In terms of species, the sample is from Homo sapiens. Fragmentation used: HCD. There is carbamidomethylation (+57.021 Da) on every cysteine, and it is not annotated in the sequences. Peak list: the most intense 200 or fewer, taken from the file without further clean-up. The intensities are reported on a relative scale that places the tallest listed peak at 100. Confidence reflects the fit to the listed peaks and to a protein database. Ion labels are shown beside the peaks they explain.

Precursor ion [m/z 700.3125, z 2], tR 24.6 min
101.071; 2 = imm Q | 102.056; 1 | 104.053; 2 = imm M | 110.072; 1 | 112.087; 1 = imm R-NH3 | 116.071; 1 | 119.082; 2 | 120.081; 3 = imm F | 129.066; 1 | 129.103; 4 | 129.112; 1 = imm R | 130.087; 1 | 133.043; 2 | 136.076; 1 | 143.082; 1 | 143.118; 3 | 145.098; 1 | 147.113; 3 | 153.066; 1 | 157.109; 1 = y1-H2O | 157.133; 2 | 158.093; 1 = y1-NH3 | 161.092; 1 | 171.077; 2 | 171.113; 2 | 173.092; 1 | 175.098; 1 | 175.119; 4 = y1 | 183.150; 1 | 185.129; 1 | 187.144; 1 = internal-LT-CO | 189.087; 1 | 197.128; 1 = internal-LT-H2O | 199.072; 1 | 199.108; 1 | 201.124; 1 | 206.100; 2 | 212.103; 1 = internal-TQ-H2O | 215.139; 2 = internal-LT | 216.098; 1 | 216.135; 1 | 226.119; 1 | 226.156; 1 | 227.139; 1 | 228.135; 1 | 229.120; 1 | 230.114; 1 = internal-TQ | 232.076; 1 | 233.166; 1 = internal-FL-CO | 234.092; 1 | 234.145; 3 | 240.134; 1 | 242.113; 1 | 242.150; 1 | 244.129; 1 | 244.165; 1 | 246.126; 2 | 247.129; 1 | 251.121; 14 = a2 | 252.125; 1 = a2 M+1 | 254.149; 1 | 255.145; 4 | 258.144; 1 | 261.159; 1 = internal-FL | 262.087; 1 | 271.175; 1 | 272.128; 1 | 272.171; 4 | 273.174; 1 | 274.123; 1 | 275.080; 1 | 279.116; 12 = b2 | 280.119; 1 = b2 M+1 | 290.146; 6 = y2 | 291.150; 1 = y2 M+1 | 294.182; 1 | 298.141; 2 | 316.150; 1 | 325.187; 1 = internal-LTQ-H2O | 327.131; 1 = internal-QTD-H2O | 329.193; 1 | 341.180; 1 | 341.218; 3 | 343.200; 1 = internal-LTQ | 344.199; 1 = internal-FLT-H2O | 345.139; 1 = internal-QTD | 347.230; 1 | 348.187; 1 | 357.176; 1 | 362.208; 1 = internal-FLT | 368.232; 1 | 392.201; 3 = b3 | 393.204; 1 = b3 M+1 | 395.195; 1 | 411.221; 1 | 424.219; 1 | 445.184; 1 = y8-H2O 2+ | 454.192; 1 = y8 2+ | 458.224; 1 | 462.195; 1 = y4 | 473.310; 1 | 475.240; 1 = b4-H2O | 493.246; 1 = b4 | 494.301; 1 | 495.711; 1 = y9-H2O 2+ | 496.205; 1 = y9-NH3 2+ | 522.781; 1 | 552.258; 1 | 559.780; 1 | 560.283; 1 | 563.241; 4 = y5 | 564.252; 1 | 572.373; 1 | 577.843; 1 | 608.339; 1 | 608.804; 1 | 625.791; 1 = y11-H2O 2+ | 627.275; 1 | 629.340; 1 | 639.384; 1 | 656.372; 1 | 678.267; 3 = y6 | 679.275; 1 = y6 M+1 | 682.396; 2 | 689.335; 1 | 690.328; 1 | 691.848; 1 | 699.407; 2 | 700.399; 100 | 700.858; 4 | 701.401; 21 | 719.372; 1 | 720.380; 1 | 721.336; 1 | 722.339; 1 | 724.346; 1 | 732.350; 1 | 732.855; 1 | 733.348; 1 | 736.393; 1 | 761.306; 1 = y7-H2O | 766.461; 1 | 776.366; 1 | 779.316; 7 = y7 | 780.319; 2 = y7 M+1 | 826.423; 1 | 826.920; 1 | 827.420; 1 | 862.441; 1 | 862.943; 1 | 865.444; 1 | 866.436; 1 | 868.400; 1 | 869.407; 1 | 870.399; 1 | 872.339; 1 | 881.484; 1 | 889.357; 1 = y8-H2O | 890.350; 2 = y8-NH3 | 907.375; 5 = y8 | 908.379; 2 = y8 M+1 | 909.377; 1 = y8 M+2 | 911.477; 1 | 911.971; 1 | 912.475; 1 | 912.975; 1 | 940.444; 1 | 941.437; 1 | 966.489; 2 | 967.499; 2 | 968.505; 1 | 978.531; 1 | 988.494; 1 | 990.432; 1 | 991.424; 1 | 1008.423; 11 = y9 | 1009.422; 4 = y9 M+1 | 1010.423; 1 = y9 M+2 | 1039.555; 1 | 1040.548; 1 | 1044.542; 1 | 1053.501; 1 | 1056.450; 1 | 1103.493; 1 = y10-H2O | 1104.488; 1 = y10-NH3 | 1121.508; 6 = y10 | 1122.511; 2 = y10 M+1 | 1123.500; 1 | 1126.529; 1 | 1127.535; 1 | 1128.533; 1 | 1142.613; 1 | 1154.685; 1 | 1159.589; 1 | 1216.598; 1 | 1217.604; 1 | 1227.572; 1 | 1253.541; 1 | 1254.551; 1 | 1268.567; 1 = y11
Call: MFLTQTDTGDDR (near certain)
PTMs: none | Elemental formula: C57H90N16O23S | Monoisotopic mass: 1398.6085 Da | Intensity explained: 33% | Cleavages seen: 10 of 11 | Source protein: DNA-dependent protein kinase catalytic subunit (PRKDC, P78527) | Protein's organism: Homo sapiens | Precursor neutral mass: 1398.610 Da | Order not fixed by the main ion series: G9-D10